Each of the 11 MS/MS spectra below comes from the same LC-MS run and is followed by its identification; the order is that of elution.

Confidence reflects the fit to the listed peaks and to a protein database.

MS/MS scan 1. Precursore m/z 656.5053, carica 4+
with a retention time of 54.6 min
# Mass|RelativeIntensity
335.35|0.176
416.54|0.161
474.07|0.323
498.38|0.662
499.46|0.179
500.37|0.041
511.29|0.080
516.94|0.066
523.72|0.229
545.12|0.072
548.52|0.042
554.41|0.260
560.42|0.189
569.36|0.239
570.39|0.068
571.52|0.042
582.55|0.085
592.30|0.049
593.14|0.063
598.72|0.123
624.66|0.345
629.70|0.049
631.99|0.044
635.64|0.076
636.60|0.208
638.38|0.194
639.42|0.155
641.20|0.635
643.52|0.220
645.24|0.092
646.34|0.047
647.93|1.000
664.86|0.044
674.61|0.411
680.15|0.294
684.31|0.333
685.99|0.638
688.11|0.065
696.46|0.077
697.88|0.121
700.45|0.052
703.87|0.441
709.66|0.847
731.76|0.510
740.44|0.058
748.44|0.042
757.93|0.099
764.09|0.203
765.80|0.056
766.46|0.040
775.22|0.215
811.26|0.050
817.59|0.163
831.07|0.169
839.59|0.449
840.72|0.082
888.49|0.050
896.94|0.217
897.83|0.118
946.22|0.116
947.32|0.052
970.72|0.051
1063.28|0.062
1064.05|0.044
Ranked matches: {"[+229.1629]-HC[+57.0215]EC[+57.0215]STDEVNSEDM[+15.9949]DAYC[+57.0215]R": "confident"}
Cleavages seen: 10 of 18
Fragment annotation:
- y2, 335.35
- y3, 498.38
- y4, 569.36
- y5, 684.31
- y6++, 416.54
- y7, 946.22
- y7++, 474.07
- b7++, 560.42
- b9++, 674.61
- b10++, 731.76
- b11++, 775.22
- b12++, 839.59
- b13++, 896.94
- b14++, 970.72
- b3-H2O, 638.38
- y4 13C, 570.39
- y7 13C, 947.32

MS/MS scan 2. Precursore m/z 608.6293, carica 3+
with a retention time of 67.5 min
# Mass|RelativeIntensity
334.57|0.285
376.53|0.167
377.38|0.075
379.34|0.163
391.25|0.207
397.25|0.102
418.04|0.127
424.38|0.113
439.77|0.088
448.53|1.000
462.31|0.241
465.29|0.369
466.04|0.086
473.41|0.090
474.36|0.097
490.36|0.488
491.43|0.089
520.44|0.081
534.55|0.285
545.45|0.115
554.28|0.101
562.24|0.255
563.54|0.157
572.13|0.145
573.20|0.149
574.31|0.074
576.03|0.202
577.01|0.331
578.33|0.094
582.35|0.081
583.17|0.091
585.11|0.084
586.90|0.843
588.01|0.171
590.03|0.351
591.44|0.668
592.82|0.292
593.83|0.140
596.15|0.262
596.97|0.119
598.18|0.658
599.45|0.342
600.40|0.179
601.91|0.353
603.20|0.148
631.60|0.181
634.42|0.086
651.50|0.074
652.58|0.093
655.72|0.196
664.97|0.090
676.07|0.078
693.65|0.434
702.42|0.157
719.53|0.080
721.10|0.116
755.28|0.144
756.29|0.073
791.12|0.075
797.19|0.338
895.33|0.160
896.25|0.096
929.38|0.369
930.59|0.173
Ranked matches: {"[+229.1629]-GHQDLDPDNEGELR": "probable"}
Cleavages seen: 5 of 13
Fragment annotation:
- y4, 474.36
- y5, 603.20
- y8, 929.38
- y8++, 465.29
- b2, 424.38
- b6, 895.33
- b6++, 448.53
- b8++, 554.28
- b10++, 676.07
- b6 13C, 896.25

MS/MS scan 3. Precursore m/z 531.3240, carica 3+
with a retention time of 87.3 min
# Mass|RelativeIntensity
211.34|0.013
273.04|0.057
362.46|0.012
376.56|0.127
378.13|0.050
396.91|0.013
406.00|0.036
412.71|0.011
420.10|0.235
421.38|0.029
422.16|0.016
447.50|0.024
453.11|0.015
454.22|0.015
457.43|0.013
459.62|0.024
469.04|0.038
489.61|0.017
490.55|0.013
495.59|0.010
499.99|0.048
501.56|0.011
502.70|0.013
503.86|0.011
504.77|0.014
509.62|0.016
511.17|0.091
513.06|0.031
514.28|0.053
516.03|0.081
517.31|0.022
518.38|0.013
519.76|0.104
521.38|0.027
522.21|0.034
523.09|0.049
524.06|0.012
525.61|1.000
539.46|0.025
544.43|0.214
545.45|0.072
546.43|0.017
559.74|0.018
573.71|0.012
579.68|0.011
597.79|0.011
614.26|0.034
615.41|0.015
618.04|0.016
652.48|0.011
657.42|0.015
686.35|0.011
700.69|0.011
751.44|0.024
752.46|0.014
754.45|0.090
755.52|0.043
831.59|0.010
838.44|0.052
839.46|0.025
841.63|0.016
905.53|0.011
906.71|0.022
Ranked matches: {"[+229.1629]-AELAHSPLPAK[+229.1629]": "confident"}
Cleavages seen: 4 of 10
Fragment annotation:
- y3, 544.43
- y5, 754.45
- y6++, 421.38
- b4, 614.26
- b5, 751.44
- b5++, 376.56
- b6, 838.44
- b6++, 420.10
- b8-H2O++, 516.03
- y3 13C, 545.45
- b4 13C, 615.41
- b5 13C, 752.46
- y5 13C, 755.52
- b6 13C, 839.46

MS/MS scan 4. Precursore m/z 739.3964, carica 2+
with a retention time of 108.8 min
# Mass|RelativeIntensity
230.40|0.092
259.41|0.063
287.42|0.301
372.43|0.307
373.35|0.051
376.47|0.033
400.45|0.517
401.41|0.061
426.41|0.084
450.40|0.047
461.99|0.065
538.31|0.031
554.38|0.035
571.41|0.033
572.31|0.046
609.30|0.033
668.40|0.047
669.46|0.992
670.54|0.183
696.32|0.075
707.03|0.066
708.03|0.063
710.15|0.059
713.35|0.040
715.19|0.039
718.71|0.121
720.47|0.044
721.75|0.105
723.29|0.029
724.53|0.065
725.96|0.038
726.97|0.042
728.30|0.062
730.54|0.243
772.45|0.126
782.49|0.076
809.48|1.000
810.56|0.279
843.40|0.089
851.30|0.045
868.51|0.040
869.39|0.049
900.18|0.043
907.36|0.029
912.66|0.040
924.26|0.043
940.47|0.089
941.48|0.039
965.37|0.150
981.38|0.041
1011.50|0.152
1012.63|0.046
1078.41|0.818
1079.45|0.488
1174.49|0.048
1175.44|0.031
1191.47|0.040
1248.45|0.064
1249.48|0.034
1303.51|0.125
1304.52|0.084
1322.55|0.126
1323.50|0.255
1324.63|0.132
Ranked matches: {"[+229.1629]-GLPGDISAAYER": "confident"}
Cleavages seen: 10 of 11
Fragment annotation:
- y4, 538.31
- y5, 609.30
- y6, 696.32
- y7, 809.48
- y9, 981.38
- y10, 1078.41
- b1, 287.42
- b2, 400.45
- b4, 554.38
- b5, 669.46
- b6, 782.49
- b7, 869.39
- b8, 940.47
- b9, 1011.50
- b11, 1303.51
- y8-NH3, 907.36
- a1, 259.41
- a2, 372.43
- a8, 912.66
- parent-H2O++, 730.54
- b2 13C, 401.41
- b5 13C, 670.54
- y7 13C, 810.56
- b8 13C, 941.48
- b9 13C, 1012.63
- y10 13C, 1079.45
- b11 13C, 1304.52

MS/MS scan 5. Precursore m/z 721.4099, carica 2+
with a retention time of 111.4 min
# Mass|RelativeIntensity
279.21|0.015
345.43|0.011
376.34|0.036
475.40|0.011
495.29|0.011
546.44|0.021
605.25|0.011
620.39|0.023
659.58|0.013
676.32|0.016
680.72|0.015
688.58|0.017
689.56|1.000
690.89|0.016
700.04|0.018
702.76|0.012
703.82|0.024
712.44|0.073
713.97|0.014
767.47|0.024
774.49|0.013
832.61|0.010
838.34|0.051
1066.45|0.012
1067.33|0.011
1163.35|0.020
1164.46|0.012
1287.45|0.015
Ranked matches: {"[+229.1629]-DSM[+15.9949]FGIAVK[+229.1629]": "probable"}
Cleavages seen: 3 of 8
Fragment annotation:
- y1, 376.34
- y2, 475.40
- y3, 546.44
- parent-H2O++, 712.44

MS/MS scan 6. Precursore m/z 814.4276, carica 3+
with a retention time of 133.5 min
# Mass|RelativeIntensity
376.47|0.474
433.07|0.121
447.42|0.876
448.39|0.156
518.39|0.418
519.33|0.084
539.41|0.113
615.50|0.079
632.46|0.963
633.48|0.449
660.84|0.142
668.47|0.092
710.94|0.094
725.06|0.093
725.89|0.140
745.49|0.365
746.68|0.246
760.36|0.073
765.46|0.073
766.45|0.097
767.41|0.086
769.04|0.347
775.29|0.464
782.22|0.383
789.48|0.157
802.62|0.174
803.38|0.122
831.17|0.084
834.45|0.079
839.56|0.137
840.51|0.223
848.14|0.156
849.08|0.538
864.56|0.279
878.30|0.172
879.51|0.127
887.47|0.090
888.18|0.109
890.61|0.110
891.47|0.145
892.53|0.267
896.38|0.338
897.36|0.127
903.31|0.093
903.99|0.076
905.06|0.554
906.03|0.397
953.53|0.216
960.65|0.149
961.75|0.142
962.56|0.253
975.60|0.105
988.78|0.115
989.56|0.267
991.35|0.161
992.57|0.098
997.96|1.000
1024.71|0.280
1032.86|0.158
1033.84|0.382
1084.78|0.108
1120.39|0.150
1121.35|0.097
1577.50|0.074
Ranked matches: {"[+229.1629]-LLESSLSSSEGEEPVEYK[+229.1629]": "probable"}
Cleavages seen: 6 of 17
Fragment annotation:
- y1, 376.47
- y2, 539.41
- y3, 668.47
- y5, 864.56
- y5++, 433.07
- b11++, 660.84
- b12++, 725.06
- b13, 1577.50
- b13++, 789.48
- b15++, 887.47
- b17++, 1033.84
- y6-H2O, 975.60
- b17-H2O++, 1024.71

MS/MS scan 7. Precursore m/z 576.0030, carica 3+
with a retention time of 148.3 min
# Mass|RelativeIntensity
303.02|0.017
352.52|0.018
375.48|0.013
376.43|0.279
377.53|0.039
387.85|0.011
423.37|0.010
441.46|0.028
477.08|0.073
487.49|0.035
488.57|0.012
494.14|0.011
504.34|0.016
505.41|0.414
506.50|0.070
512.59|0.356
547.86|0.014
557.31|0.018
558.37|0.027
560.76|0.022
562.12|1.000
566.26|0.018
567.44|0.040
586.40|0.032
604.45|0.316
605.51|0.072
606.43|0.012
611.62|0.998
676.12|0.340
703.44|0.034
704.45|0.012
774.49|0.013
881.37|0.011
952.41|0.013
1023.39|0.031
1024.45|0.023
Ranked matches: {"[+229.1629]-NYNFIAAVVEK[+229.1629]": "confident"}
Cleavages seen: 6 of 10
Fragment annotation:
- y1, 376.43
- y2, 505.41
- y3, 604.45
- y4, 703.44
- b5++, 441.46
- b6++, 477.08
- b7, 1023.39
- b7++, 512.59
- b8++, 562.12
- b9++, 611.62
- b10++, 676.12
- y2-H2O, 487.49
- y3-H2O, 586.40
- y1 13C, 377.53
- y2-H2O 13C, 488.57
- y2 13C, 506.50
- y3 13C, 605.51
- y4 13C, 704.45
- b7 13C, 1024.45

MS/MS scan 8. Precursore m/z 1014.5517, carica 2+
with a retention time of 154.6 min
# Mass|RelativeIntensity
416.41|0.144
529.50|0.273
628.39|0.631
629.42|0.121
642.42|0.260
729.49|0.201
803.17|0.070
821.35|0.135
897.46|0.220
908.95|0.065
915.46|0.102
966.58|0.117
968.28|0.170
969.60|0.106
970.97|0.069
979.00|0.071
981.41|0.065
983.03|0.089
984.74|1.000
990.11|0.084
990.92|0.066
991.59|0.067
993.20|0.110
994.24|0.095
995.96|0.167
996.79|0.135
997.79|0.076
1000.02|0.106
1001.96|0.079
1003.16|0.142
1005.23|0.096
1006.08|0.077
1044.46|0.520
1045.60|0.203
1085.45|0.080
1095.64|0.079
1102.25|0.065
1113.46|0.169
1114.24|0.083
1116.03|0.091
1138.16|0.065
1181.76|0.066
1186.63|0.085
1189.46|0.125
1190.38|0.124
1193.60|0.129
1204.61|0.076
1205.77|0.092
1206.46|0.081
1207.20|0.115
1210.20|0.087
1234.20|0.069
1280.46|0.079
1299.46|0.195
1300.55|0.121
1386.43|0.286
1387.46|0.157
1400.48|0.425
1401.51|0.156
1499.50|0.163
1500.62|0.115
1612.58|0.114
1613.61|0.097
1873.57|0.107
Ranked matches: {"[+229.1629]-SVLLSWEPGSDGLSPVR": "probable"}
Cleavages seen: 7 of 16
Fragment annotation:
- y6, 628.39
- y10, 984.74
- y11, 1113.46
- y12, 1299.46
- y13, 1386.43
- y14, 1499.50
- y15, 1612.58
- b2, 416.41
- b3, 529.50
- b4, 642.42
- b5, 729.49
- b6, 915.46
- b7, 1044.46
- b11, 1400.48
- y11-H2O, 1095.64
- b6-H2O, 897.46
- y6 13C, 629.42
- b7 13C, 1045.60
- y12 13C, 1300.55
- y13 13C, 1387.46
- b11 13C, 1401.51
- y14 13C, 1500.62
- y15 13C, 1613.61

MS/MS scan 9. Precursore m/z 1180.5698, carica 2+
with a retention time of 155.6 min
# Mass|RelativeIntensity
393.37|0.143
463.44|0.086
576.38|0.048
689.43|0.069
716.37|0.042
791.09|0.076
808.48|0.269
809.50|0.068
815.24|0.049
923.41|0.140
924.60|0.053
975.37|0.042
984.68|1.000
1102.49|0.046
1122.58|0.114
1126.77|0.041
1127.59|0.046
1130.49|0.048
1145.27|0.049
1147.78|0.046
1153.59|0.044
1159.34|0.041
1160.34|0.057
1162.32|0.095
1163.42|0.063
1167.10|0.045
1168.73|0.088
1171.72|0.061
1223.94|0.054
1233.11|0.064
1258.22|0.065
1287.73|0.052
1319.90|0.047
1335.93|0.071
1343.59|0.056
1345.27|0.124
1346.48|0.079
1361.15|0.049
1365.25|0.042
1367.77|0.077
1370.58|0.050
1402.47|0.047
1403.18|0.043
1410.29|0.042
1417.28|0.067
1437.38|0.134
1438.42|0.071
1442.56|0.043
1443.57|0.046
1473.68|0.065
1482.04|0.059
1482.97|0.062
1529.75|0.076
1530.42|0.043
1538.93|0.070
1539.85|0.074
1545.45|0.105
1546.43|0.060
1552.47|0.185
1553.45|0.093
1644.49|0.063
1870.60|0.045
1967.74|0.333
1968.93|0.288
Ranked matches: {"[+229.1629]-YPPEVSISGYDDNWYLGR": "confident"}
Cleavages seen: 9 of 17
Fragment annotation:
- y6, 808.48
- y7, 923.41
- y10, 1258.22
- y11, 1345.27
- y13, 1545.45
- y14, 1644.49
- y16, 1870.60
- y17, 1967.74
- y17++, 984.68
- b1, 393.37
- b4, 716.37
- b5, 815.24
- b8, 1102.49
- b9, 1159.34
- b11, 1437.38
- b12, 1552.47
- y6-NH3, 791.09
- y6 13C, 809.50
- y7 13C, 924.60
- b11 13C, 1438.42
- y13 13C, 1546.43
- b12 13C, 1553.45
- y17 13C, 1968.93

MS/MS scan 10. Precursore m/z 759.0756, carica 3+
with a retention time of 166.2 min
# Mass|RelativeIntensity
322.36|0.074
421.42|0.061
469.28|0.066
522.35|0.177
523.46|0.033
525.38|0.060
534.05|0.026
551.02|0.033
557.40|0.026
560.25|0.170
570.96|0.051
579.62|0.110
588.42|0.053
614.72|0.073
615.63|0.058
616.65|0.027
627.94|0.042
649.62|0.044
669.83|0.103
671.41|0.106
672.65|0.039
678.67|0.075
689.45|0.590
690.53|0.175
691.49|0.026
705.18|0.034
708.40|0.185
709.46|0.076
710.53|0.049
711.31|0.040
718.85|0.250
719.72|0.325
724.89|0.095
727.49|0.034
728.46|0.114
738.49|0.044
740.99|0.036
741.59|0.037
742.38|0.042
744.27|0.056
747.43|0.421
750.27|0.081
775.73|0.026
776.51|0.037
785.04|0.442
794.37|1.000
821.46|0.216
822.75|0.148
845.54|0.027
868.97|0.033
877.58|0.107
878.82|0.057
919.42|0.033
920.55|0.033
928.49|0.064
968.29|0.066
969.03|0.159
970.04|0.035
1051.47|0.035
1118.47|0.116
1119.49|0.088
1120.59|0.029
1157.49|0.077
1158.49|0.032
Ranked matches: {"[+229.1629]-GSLTTPPC[+57.0215]NPTVLWTVFR": "confident"}
Cleavages seen: 7 of 17
Fragment annotation:
- y4, 522.35
- y5, 708.40
- y6, 821.46
- y13++, 794.37
- b4, 588.42
- b5, 689.45
- b9, 1157.49
- b9++, 579.62
- b10++, 627.94
- b14++, 877.58
- b3-H2O, 469.28
- b5-H2O, 671.41
- b12-H2O++, 718.85
- b11-H2O++ or b11-NH3++, 669.83
- y4 13C, 523.46
- b5 13C, 690.53
- y5 13C, 709.46
- b9 13C, 1158.49

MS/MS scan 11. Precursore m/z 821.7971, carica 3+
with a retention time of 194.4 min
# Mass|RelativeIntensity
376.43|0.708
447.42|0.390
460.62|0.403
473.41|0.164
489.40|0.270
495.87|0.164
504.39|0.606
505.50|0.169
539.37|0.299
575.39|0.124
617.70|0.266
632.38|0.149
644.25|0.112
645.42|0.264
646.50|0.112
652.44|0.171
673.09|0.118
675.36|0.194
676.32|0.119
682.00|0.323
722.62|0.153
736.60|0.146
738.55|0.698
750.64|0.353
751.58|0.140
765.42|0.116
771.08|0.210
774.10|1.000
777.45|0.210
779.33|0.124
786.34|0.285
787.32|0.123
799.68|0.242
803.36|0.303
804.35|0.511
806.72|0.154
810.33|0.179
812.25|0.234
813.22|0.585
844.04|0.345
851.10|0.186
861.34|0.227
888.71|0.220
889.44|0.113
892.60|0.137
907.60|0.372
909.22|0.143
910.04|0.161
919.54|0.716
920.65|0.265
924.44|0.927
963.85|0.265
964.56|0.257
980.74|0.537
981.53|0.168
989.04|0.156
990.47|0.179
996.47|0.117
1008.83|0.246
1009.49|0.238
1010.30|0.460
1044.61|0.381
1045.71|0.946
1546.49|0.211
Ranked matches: {"[+229.1629]-WLDPGAFGTLGVGAGFALGAK[+229.1629]": "probable"}
Cleavages seen: 10 of 20
Fragment annotation:
- y1, 376.43
- y2, 447.42
- y3, 504.39
- y4, 617.70
- y7, 892.60
- y8, 963.85
- y12++, 645.42
- b11++, 673.09
- b12++, 722.62
- b16++, 888.71
- b17++, 924.44
- b18++, 980.74
- b19++, 1009.49
- b20++, 1044.61
- y3 13C, 505.50

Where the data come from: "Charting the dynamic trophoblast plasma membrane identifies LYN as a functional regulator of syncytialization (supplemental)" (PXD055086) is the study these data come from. Origin (species): Homo sapiens. Sample details: extract: streptavidin enrichment of proximity-biotinylated plasma membrane proteins. Cleaved with trypsin. Note that the data were acquired on Orbitrap Fusion Lumos with CID fragmentation. Fragment m/z values are accurate only to about 0.5.